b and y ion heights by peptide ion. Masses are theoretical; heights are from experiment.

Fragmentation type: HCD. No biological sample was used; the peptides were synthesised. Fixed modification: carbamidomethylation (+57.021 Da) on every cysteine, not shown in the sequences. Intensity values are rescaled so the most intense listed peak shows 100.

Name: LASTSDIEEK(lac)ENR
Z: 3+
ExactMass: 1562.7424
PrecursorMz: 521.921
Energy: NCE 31
masses: [175.119, 185.128, 209.606, 289.162, 309.664, 373.208, 374.185, 418.204, 460.240, 552.762, 575.267, 618.321, 688.351, 747.363, 817.394, 876.406, 989.490, 1191.549]
heights: [100, 5, 1, 13, 3, 1, 1, 19, 1, 2, 13, 8, 1, 25, 2, 18, 1, 3]
label: ["y1+", "b2+", "y3++", "y2+", "y4++", "b4+", "y5++", "y3+", "b5+", "y8++", "b6+", "y4+", "b7+", "y5+", "b8+", "y6+", "y7+", "y9+"]

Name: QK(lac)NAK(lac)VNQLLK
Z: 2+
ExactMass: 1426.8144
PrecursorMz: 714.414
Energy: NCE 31
masses: [147.113, 260.197, 329.182, 357.693, 373.281, 443.225, 457.787, 464.248, 493.306, 501.340, 514.262, 528.278, 550.327, 615.382, 650.385, 813.446, 914.567, 927.489, 985.604, 1055.548, 1099.647, 1168.632, 1281.716, 1299.763]
heights: [85, 59, 66, 2, 29, 16, 5, 6, 2, 19, 21, 8, 3, 77, 10, 7, 61, 4, 51, 4, 100, 1, 2, 6]
label: ["y1+", "y2+", "b2+", "b5++", "y3+", "b3+", "y7++", "b7++", "y8++", "y4+", "b4+", "b8++", "y9++", "y5+", "y10++", "b6+", "y7+", "b7+", "y8+", "b8+", "y9+", "b9+", "b10+", "y10+"]

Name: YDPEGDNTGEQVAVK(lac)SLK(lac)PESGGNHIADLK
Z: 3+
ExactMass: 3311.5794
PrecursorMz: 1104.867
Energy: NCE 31
masses: [147.113, 260.197, 279.098, 506.265, 559.345, 570.786, 619.312, 696.404, 791.284, 867.468, 892.332, 919.486, 924.490, 949.353, 1011.522, 1078.396, 1211.135, 1223.566, 1237.617, 1305.523, 1376.560, 1377.628, 1437.733, 1469.225, 1475.629, 1517.752, 1550.817, 1575.265, 1637.849]
heights: [7, 18, 15, 10, 21, 5, 27, 5, 5, 23, 6, 3, 9, 2, 24, 12, 9, 35, 100, 6, 2, 6, 23, 3, 10, 2, 9, 11, 3]
label: ["y1+", "y2+", "b2+", "y10++", "y5+", "y11++", "y12++", "y6+", "b7+", "y8+", "b8+", "y16++", "y9+", "b9+", "y10+", "b10+", "y22++", "b22++", "y12+", "b12+", "b13+", "b25++", "y13+", "y27++", "b14+", "y28++", "y14+", "y29++", "y15+"]

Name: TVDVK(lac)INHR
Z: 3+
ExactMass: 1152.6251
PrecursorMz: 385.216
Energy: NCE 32
masses: [156.593, 175.119, 201.123, 213.614, 308.171, 312.178, 316.150, 364.713, 370.214, 415.219, 419.748, 426.221, 477.262, 490.264, 526.796, 539.305, 615.335, 739.421, 838.489, 953.516]
heights: [1, 100, 19, 1, 2, 10, 2, 1, 34, 18, 19, 28, 63, 2, 9, 39, 1, 35, 3, 1]
label: ["y2++", "y1+", "b2+", "y3++", "b5++", "y2+", "b3+", "b6++", "y5++", "b4+", "y6++", "y3+", "y7++", "b8++", "y8++", "y4+", "b5+", "y5+", "y6+", "y7+"]

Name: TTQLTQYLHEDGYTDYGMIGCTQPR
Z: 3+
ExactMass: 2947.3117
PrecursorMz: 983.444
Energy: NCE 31
masses: [175.119, 203.103, 272.172, 331.158, 331.161, 400.230, 416.211, 444.245, 481.731, 501.278, 545.293, 591.773, 608.304, 661.309, 665.817, 673.352, 694.328, 699.811, 718.330, 775.860, 826.384, 831.414, 836.415, 883.897, 949.499, 962.455, 993.939, 1000.417, 1019.476, 1056.959, 1086.558, 1138.491, 1144.512, 1182.539, 1202.520, 1253.044, 1297.566, 1309.586, 1330.627, 1387.649, 1398.614, 1550.712, 1561.677, 1618.699, 1733.726, 1766.787, 1862.768, 1986.872]
heights: [25, 10, 29, 20, 20, 4, 6, 9, 2, 11, 4, 1, 1, 12, 2, 3, 2, 1, 100, 2, 1, 42, 2, 1, 2, 15, 1, 6, 40, 1, 2, 1, 1, 16, 1, 5, 13, 1, 2, 3, 10, 3, 1, 3, 2, 1, 2, 1]
label: ["y1+", "b2+", "y2+", "y5++", "b3+", "y3+", "y7++", "b4+", "y8++", "y4+", "b5+", "y10++", "b10++", "y5+", "b11++", "b6+", "b12++", "y12++", "y6+", "b13++", "b14++", "y7+", "b7+", "b15++", "b8+", "y8+", "b17++", "y17++", "y9+", "y18++", "b9+", "y19++", "b20++", "y10+", "y20++", "y21++", "y11+", "y22++", "b11+", "b12+", "y12+", "b13+", "y13+", "y14+", "y15+", "b15+", "y16+", "b17+"]

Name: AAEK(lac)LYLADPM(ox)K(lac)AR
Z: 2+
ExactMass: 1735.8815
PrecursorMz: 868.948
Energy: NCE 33
masses: [143.081, 175.119, 246.156, 272.124, 446.272, 472.240, 524.271, 585.324, 593.308, 633.332, 690.360, 748.388, 805.387, 861.472, 876.424, 989.508, 1152.572, 1265.656, 1465.772]
heights: [8, 12, 6, 9, 3, 36, 1, 15, 1, 1, 100, 9, 22, 2, 37, 32, 48, 19, 2]
label: ["b2+", "y1+", "y2+", "b3+", "y3+", "b4+", "b9++", "b5+", "y4+", "y10++", "y5+", "b6+", "y6+", "b7+", "y7+", "y8+", "y9+", "y10+", "y11+"]

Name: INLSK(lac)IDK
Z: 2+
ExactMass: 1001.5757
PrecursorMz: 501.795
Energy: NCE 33
masses: [147.113, 228.134, 262.140, 341.218, 371.229, 375.224, 388.232, 428.250, 575.340, 628.366, 662.372, 775.456, 856.477, 889.499]
heights: [20, 70, 24, 4, 2, 24, 1, 1, 30, 6, 75, 90, 1, 100]
label: ["y1+", "b2+", "y2+", "b3+", "b6++", "y3+", "y6++", "b4+", "y4+", "b5+", "y5+", "y6+", "b7+", "y7+"]